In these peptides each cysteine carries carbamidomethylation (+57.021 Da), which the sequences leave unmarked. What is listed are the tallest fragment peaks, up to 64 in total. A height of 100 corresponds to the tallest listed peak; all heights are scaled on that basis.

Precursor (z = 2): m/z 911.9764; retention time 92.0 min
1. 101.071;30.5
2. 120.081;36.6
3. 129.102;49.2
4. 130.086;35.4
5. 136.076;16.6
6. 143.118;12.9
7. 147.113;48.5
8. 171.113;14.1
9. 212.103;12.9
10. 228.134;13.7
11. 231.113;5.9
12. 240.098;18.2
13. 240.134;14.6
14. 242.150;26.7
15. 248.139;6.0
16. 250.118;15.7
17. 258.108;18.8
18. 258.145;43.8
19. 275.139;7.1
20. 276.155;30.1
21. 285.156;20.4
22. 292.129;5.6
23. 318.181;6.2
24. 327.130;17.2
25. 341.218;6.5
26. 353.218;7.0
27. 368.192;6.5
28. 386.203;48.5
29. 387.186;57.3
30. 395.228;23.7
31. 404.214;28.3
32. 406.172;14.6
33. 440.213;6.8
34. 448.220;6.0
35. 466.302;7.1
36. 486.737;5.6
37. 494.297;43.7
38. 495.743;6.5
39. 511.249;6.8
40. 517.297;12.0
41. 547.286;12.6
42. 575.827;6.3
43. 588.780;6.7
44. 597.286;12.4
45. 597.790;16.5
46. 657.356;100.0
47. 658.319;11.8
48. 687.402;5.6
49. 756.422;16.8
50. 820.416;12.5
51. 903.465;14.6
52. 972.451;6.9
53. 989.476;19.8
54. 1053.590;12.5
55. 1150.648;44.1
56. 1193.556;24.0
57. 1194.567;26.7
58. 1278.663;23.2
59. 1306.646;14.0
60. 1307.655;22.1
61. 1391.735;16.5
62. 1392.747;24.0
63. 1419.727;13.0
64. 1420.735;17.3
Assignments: 101.07: a1, 120.08: imm F, 129.10: y1-H2O, 130.09: y1-NH3, 147.11: y1, 248.14: a2, 258.15: y2-H2O, 276.16: y2, 318.18: internal FGL, 386.20: y3-H2O, 387.19: y3-NH3, 404.21: y3, 486.74: b8-NH3++, 517.30: y4, 588.78: b10-NH3++, 597.29: b10++, 597.79: b10++ isotope, 687.40: y6, 903.47: parent-NH3++, 972.45: b8-NH3, 989.48: b8, 1193.56: b10, 1194.57: b10 isotope, 1278.66: a11, 1306.65: b11, 1307.66: b11 isotope, 1391.74: a12, 1392.75: a12 isotope, 1419.73: b12, 1420.74: b12 isotope
Peptide matches:
- QFNRNLSEFGLIQEK, confident
PTMs: none
Molecular formula: C81H127N23O25
Theoretical neutral mass: 1821.9373 Da
Intensity explained: 55%
Cleavages seen: 7 of 14
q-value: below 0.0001
Source protein: Complex I assembly factor ACAD9, mitochondrial (Acad9, Q8JZN5)
Position in protein: 335-349
Organism: Mus musculus
Measured neutral mass: 1821.938 Da

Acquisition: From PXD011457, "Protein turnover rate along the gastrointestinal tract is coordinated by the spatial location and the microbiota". Species sampled: Mus musculus. Recorded for this sample: fraction: SAX fraction pH 11. enzyme=trypsin. Fragment ions were generated by HCD.